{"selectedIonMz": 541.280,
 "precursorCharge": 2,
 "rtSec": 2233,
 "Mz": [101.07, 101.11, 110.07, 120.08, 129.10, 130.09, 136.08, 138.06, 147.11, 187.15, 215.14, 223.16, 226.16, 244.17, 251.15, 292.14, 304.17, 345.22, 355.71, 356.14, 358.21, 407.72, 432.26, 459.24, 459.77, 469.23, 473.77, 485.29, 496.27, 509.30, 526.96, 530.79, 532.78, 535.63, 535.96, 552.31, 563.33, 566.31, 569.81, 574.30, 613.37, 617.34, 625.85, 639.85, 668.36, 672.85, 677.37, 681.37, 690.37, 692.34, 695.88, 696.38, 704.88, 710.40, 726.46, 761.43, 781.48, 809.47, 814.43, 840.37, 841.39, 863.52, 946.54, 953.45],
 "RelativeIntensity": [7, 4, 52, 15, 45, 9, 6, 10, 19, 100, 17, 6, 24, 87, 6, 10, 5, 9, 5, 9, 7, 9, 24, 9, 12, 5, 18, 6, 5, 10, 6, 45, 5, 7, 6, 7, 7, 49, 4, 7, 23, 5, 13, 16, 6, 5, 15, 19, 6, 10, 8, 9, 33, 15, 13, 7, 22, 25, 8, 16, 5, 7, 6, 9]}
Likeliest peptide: no reliable match

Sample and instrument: Sample conditions: material: bacterial cells; medium: meat simulation medium; time: exponential growth phase. The protease here was trypsin. Tandem mass spectra were obtained on Q Exactive HF-X by means of HCD fragmentation.